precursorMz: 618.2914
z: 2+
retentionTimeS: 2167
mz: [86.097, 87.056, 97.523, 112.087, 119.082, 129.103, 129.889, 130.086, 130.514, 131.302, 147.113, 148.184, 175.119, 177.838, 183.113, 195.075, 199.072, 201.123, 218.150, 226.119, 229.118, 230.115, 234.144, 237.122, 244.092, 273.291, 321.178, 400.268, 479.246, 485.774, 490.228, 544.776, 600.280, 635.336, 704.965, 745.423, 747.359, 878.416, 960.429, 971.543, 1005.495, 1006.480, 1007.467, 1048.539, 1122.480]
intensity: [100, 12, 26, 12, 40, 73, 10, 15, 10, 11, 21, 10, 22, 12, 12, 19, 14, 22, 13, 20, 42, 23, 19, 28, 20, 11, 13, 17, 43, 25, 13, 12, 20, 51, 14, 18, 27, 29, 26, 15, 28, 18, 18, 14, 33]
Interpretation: IDENEGVSASSK (99%)
Mods: none
Chemical formula: C49H82N14O23
Matched intensity: 51%
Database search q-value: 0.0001
Precursor neutral mass: 1234.568 Da
Order not fixed by the main ion series: N4-E5, G6-V7, S8-A9
Fragment annotation:
147.11,y1
234.14,y2
321.18,y3
479.25,y5
635.34,y7
878.42,y9
1007.47,y10
1122.48,y11
229.12,b2
129.10,y1-H2O
130.09,y1-NH3
747.36,y8-NH3
201.12,a2
244.09,EN internal
86.10,L/I immonium
87.06,N immonium

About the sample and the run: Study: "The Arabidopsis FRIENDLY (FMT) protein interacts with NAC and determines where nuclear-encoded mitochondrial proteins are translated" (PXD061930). Sample source (organism): Arabidopsis thaliana. The study asks which proteins are near the Arabidopsis FRIENDLY (FMT) protein during translation, using TurboID proximity labelling. Seedlings expressing Turbo-FMT or the Turbo-YFP control were labelled with biotin, with or without prior cycloheximide to block translation. Biotinylated proteins were purified and identified by LC-MS/MS. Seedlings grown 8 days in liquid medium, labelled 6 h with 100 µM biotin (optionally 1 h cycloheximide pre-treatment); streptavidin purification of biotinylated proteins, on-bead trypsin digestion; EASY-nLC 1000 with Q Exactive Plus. Sample details: material: seedlings; time: 8 days growth, 6 h biotin labelling; medium: liquid medium; extract: streptavidin-purified biotinylated proteins, on-bead trypsin digest. For digestion, trypsin was used. The measurements were made on Q Exactive Plus.